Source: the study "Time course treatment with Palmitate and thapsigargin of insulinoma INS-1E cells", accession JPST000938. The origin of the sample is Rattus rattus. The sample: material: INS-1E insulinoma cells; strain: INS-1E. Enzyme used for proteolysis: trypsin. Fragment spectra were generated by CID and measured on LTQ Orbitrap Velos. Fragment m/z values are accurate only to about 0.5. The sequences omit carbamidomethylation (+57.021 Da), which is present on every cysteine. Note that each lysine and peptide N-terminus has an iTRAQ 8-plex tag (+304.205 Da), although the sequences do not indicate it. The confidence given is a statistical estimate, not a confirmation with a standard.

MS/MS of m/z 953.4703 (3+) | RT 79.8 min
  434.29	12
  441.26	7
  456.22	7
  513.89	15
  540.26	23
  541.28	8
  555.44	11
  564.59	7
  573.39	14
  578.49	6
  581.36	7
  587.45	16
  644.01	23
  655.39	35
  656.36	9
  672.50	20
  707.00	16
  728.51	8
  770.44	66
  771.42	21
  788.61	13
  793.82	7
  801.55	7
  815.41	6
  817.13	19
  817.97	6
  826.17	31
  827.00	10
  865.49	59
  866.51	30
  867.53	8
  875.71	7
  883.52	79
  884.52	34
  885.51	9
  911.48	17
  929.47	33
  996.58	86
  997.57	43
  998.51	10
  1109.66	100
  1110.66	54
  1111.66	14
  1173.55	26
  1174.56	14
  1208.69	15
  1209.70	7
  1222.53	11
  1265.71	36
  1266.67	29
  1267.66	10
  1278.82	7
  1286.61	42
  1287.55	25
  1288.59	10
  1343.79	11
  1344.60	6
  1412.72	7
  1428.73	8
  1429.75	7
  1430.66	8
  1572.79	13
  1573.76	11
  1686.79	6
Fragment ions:
441.26 y_3 +HER
540.26 y_4 +V
655.39 y_5 +D
770.44 y_6 +D
883.52 y_7 +L
996.58 y_8 +I
1109.66 y_9 +I
555.44 y_9²⁺
1208.69 y_10 +V
1265.71 y_11 +G
1428.73 y_12 +Y
1572.79 y_14 +GS
434.29 b_1 +E
581.36 b_2 +M(ox)
728.51 b_3 +M(ox)
815.41 b_4 +S
929.47 b_5 +N
513.89 b_6²⁺ +P
1173.55 b_7 +F
587.45 b_7²⁺
1286.61 b_8 +L
1343.79 b_9 +G
672.50 b_9²⁺
1430.66 b_10 +S
826.17 b_12²⁺ +YG
875.71 b_13²⁺ +V
865.49 y_7-H2O
911.48 b_5-H2O
1412.72 b_10-H2O
788.61 b_11-H2O²⁺
817.13 b_12-H2O²⁺
644.01 b_8²⁺ or y_17³⁺
541.28 y_4 iso1
656.36 y_5 iso1
771.42 y_6 iso1
866.51 y_7-H2O iso1
884.52 y_7 iso1
997.57 y_8 iso1
1110.66 y_9 iso1
1174.56 b_7 iso1
1266.67 y_11 iso1
1287.55 b_8 iso1
1344.60 b_9 iso1
1429.75 y_12 iso1
1573.76 y_14 iso1
ID: EM(ox)M(ox)SNPFLGSYGVIILDDVHER, probability 99%
PTMs: oxidation on M2 and oxidation on M3
Precursor error: -1.5 ppm
Share of listed intensity explained: 87%
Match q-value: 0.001
Precursor neutral mass: 2857.389 Da
Order taken from the database: H20-R22